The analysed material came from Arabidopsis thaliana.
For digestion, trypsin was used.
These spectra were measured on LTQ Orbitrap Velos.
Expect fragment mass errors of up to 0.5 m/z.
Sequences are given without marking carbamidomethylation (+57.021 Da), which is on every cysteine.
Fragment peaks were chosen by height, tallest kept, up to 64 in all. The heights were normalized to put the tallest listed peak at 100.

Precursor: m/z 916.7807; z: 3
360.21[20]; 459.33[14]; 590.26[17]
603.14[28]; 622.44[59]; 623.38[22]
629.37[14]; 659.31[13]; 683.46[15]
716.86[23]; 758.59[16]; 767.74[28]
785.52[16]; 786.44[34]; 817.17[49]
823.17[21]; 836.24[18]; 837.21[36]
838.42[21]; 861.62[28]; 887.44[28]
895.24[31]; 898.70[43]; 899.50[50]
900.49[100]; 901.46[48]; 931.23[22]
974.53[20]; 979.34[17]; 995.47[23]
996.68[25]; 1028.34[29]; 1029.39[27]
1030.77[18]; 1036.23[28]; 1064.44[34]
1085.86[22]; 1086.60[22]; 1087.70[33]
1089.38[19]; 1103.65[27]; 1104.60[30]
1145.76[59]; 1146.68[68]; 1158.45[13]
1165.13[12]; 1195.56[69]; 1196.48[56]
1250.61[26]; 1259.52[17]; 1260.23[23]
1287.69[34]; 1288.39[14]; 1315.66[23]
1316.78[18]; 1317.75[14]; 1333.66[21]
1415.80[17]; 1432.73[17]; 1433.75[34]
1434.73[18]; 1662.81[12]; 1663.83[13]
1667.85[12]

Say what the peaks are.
{"900.49": "y7", "1195.56": "b21^2", "1145.76": "b20^2", "622.44": "y5", "901.46": "y7+i", "1287.69": "b23^2", "1064.44": "b19^2", "767.74": "b14^2", "1103.65": "b10", "716.86": "b13^2", "1086.60": "y9", "623.38": "y5+i", "823.17": "b15-H2O^2 or y14^2", "1333.66": "b12", "360.21": "y3", "1415.80": "y12", "590.26": "b5", "1259.52": "b22^2", "1432.73": "b13", "785.52": "y6", "758.59": "b14-H2O^2", "459.33": "y4", "1663.83": "b15+i", "1662.81": "b15"}

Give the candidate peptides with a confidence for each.
TM[Oxidation]VLETADLLTEVTESVDYYVQGR
Estimated confidence: 99%

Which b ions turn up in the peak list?
b5, b10, b12, b13, b14, b15, b19, b20, b21, b22 and b23.

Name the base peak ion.
m/z 900.49 is assigned as y7, that is, the last 7 residues (DYYVQGR), charge 1+.

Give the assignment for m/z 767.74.
Peak at m/z 767.74, assigned b14^2: the first 14 residues (TMVLETADLLTEVT), charge 2+.